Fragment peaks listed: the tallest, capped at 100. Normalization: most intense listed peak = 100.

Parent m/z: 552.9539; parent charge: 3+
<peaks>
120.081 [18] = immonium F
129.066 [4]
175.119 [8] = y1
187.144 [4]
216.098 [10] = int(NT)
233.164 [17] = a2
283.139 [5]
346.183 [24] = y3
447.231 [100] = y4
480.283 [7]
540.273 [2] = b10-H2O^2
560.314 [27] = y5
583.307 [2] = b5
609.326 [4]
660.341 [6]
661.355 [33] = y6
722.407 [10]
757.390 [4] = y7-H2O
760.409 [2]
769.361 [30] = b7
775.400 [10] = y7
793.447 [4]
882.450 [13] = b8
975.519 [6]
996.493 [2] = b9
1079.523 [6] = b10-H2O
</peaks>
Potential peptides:
#1 FLAHNGEINTITGNR - 0.99
Elemental formula: C71H113N23O23; Theoretical neutral mass: 1655.8380 Da; Mass error: +1.1 ppm; Matched intensity: 85%; Bond coverage: 8 of 14; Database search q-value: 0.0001; Protein match: Glutamate synthase [NADPH] large chain (gltB, Q88CV4); Location: 237-251; Organism: Pseudomonas putida; Measured neutral mass: 1655.840 Da; Residues the ladder does not order: F1-N5, G6-E7, G13-N14

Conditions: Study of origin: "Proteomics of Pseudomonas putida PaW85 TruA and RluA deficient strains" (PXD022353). Species: Pseudomonas putida KT2440. Experimental condition: strain: PaW85 (KT2440 isogenic); material: whole cells; genotype: truA deletion; medium: M9 glucose + casamino acids; time: mid-log phase. Peptides were generated by digestion with trypsin. Analysis was carried out on LTQ Orbitrap XL.